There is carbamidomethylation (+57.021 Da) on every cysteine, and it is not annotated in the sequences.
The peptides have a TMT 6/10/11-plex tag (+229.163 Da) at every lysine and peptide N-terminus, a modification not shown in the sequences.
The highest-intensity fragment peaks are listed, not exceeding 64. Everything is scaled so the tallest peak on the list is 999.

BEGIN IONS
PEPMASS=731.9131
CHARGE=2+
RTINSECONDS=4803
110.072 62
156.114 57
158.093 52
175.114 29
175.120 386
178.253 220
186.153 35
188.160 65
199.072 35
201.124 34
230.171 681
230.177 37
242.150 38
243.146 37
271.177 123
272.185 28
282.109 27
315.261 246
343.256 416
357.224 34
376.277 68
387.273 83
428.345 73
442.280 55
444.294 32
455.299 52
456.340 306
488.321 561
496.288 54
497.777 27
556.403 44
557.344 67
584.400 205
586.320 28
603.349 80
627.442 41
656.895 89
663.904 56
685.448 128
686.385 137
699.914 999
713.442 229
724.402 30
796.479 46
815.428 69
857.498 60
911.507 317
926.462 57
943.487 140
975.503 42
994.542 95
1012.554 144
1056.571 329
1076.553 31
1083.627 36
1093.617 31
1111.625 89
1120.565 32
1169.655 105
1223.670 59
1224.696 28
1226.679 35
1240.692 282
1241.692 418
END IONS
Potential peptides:
- LIQEM[+15.9949]DTVIR, very strong
PTMs: oxidation on M5 | Formula: C60[13C]4H112N15[15N]O20S | Precursor error: +3.6 ppm | Matched intensity: 71% | Bonds covered: 8 of 9 | Organism: Desulfitobacterium hafniense | Stretches of unproven order: V8-I9
Annotation:
ion	m/z
prec-CH4SO^2	699.914
intact tag	230.171
y4	488.321
b1	343.256
y1	175.120
y9-CH4SO	1056.571
b6-CH4SO	911.507
b2	456.340
a1	315.261
b4	713.442
b3	584.400
b7-CH4SO	1012.554
y8-CH4SO	943.487
y6-CH4SO	686.385
a4	685.448
y2-NH3	271.177
b8-CH4SO	1111.625
y3	387.273
y5	603.349
a2	428.345
y7-CH4SO	815.428
y1-NH3	158.093
b5-CH4SO	796.479
a3	556.403
b6	975.503
y9	1120.565
b7	1076.553
y5-NH3	586.320

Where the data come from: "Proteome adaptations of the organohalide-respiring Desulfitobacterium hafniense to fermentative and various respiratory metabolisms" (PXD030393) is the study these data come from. The sample originates from Desulfitobacterium hafniense DCB-2. The sample: strain: DCB-2; material: cells; extract: OFF-Gel peptide fraction; fraction: 02. Protease for the digest: trypsin. Precursors were fragmented using HCD; instrument: Orbitrap Fusion Lumos.